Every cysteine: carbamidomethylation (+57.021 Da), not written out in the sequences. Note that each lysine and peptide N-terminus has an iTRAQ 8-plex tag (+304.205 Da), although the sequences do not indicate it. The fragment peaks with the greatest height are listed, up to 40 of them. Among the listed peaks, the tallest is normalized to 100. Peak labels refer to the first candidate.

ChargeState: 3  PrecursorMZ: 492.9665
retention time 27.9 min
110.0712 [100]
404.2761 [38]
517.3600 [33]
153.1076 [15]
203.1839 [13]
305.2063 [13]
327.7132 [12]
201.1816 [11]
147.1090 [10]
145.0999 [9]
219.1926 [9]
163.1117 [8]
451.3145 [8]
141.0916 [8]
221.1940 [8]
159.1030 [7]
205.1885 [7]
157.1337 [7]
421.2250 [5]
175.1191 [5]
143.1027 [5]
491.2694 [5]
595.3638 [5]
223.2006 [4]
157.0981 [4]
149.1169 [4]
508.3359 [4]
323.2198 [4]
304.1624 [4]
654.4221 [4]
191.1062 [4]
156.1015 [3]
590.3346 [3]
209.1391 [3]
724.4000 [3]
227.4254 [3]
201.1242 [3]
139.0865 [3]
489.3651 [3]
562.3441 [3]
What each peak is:
- 451.3145: y(1)
- 508.3359: y(2)
- 595.3638: y(3)
- 724.4000: y(4)
- 404.2761: b(1)
- 517.3600: b(2)
- 654.4221: b(3)
- 327.7132: b(3)²⁺
- 489.3651: a(2)
- 110.0712: immonium H
Candidate: VIHVESGK
Chance of being right: 99%
Runners-up: none found
Elemental formula: C52[13C]14H113N17[15N]2O18
Calculated mass: 1475.8921 Da
Matched intensity: 53%
Cleavages seen: 7 of 7
Precursor neutral mass: 1475.878 Da

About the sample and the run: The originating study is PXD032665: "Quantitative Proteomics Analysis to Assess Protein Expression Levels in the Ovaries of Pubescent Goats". The specimen is from Capra hircus. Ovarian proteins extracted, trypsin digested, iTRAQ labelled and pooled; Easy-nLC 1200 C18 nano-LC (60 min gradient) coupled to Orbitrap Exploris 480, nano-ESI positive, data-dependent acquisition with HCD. Experimental condition: strain: Anhui white goat; material: ovary; itraq mix: prepubertal and pubertal ovaries. Proteolysis was carried out with trypsin.